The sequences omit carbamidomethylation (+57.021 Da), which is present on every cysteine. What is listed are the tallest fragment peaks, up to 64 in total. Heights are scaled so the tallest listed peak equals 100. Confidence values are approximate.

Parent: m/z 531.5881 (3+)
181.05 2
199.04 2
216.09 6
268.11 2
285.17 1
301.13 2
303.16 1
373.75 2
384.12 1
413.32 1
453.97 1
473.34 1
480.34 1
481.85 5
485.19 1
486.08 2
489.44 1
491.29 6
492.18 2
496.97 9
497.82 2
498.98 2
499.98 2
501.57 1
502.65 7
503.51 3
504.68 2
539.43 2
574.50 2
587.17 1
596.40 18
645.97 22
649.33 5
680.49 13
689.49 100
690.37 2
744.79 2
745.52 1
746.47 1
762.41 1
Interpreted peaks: b2 216.09, y9^2 481.85, y14^3 502.65, y10^2 539.43, y11^2 596.40, y12^2 645.97, y13-18^2 680.49, y6 689.49, y6+i 690.37
Shortlist:
1) SQSVNDSEGDTGKLR (confidence 99%)
Mods: none
Calculated mass: 1591.7438 Da
Precursor mass error: -0.8 ppm
Cleavages seen: 7 of 14
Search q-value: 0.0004

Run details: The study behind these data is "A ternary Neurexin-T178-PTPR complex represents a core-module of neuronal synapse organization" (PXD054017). The study's record names Mus musculus and Rattus norvegicus. Sample details: material: brain membrane fraction; treatment: affinity purification with anti-TAFA1; method: Orbitrap Elite, CID top10. Enzyme: trypsin. Fragmentation = CID. Fragments were measured at unit resolution, so match them within 0.5 m/z.